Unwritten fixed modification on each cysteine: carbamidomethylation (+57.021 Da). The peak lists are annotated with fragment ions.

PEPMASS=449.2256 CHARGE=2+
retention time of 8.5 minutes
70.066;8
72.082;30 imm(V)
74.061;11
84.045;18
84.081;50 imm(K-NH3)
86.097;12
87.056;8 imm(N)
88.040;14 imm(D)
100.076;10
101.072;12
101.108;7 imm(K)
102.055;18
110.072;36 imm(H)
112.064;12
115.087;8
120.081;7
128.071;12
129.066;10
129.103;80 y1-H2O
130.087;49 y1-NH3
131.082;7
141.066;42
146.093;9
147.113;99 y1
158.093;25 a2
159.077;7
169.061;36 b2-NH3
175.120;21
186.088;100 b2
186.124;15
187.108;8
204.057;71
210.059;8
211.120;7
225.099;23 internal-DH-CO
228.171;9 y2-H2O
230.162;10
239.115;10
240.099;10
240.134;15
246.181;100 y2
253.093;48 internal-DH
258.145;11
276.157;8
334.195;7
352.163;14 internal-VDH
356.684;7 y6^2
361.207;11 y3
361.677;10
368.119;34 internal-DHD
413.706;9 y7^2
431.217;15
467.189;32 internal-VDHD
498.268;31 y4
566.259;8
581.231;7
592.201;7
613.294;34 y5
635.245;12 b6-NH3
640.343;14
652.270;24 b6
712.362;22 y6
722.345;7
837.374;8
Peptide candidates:
1. ANVDHDVK [near certain]
Modifications: none; Theoretical neutral mass: 896.4352 Da; Precursor mass error: +1.6 ppm; Backbone bonds with an ion: 7 of 7; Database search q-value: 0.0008; Protein match: Protein SUP-1 (sup-1, Q9XWU2); Protein positions: 17-24; Species: Caenorhabditis elegans; Order taken from the database: none

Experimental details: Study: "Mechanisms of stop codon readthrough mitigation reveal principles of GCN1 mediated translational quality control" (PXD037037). Species listed for the study: Caenorhabditis elegans and Homo sapiens. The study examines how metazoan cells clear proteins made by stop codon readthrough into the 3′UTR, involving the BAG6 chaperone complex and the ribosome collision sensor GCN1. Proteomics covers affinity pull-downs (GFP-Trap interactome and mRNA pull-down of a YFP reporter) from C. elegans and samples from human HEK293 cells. The peptides result from digestion with trypsin. MS/MS on Q Exactive HF, fragmentation by HCD.